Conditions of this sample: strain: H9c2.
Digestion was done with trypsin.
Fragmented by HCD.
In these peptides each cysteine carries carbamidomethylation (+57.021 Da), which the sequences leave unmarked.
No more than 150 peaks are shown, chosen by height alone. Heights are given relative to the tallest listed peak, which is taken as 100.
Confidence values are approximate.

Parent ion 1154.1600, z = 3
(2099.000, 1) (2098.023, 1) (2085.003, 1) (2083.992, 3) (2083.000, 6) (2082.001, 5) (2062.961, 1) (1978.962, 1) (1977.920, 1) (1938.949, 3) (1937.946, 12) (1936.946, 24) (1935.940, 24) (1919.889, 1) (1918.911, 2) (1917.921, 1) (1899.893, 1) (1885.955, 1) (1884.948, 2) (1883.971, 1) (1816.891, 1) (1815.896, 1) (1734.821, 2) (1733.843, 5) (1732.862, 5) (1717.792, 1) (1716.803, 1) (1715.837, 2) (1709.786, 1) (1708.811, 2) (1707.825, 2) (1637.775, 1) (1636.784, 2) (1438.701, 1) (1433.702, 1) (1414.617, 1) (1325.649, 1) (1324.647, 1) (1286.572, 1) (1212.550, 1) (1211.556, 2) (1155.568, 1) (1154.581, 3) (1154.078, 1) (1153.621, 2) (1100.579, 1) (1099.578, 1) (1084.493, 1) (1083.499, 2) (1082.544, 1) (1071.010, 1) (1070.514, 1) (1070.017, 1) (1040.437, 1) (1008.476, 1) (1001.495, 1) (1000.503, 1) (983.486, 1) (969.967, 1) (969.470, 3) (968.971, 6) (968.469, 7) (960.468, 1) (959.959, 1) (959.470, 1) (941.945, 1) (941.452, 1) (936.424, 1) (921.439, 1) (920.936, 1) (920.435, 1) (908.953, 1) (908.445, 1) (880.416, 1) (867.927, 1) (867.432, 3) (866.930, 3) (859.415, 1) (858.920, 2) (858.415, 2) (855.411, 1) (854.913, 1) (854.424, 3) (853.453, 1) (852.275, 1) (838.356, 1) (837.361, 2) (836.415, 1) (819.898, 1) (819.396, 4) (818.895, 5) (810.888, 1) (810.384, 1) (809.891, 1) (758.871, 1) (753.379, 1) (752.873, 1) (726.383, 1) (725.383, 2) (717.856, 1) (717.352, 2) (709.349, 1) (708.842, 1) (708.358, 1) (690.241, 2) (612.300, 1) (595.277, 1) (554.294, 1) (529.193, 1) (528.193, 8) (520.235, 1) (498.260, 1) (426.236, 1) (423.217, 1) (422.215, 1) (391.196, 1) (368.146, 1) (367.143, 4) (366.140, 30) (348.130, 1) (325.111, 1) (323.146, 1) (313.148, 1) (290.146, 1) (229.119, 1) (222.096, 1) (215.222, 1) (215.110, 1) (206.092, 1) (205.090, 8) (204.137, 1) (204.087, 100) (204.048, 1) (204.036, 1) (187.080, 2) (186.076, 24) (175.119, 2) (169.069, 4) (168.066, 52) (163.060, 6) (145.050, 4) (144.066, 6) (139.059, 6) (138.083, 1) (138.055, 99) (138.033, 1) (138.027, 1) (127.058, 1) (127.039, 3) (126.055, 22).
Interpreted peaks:
175.119,y1
391.196,y3
520.235,y4
717.352,y12++
612.300,b6
725.383,b7
853.453,b8
1099.578,b10
708.358,b7-NH3
138.055,HexNAc fragment
144.066,HexNAc fragment
168.066,HexNAc-2H2O
186.076,HexNAc-H2O
204.087,HexNAc
366.140,HexHexNAc
528.193,Hex2HexNAc
866.930,Y0++
968.469,Y1++
1732.862,Y0
1935.940,Y1
2082.001,Y1+Fuc
313.148,internal-PTN
426.236,internal-PTNL
554.294,internal-PTNLQ
139.059,HexNAc fragment isotope
169.069,HexNAc-2H2O isotope
187.080,HexNAc-H2O isotope
205.090,HexNAc isotope
206.092,HexNAc 2nd isotope
367.143,HexHexNAc isotope
368.146,HexHexNAc 2nd isotope
529.193,Hex2HexNAc isotope
717.856,y12++ isotope
726.383,b7 isotope
867.432,Y0++ isotope
867.927,Y0++ 2nd isotope
968.971,Y1++ isotope
969.470,Y1++ 2nd isotope
969.967,Y1++ 3rd isotope
1100.579,b10 isotope
1936.946,Y1 isotope
1937.946,Y1 2nd isotope
1938.949,Y1 3rd isotope
2083.000,Y1+Fuc isotope
2083.992,Y1+Fuc 2nd isotope
2085.003,Y1+Fuc 3rd isotope
Assignment: LDAPTNLQFVN[Glycan:HexNAc3Hex6Fuc1]ETDR - fairly confident
Modifications: an N-glycan of composition HexNAc3Hex6Fuc1 on N11 | Chemical formula: C140H226N24O76 | Mass error: +0.7 ppm | Cleavages seen: 8 of 14